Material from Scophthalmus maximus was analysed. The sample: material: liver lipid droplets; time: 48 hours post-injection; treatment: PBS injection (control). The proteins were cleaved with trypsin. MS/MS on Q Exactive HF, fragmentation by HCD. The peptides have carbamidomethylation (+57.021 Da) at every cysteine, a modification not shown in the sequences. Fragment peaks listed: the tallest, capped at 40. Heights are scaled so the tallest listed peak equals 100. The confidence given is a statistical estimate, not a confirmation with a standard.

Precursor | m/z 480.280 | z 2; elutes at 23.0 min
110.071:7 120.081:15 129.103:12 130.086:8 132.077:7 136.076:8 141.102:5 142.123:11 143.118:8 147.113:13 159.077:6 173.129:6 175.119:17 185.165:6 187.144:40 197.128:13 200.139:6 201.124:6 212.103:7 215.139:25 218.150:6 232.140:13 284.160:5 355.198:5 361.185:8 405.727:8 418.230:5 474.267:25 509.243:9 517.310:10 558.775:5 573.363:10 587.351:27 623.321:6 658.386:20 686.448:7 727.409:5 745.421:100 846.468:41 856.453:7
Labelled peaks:
mz,ion
175.119,y1
232.140,y2
361.185,y3
474.267,y4
587.351,y5
658.386,y6
745.421,y7
846.468,y8
215.139,b2
727.409,y7-H2O
197.128,b2-H2O
284.160,b3-H2O
355.198,b4-H2O
187.144,a2
159.077,internal-SA
ID: ITSALLEGR
Reliability: 99%
Modified residues: none; Theoretical neutral mass: 958.5447 Da; Explained intensity: 64%; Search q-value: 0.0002; Stretches of unproven order: none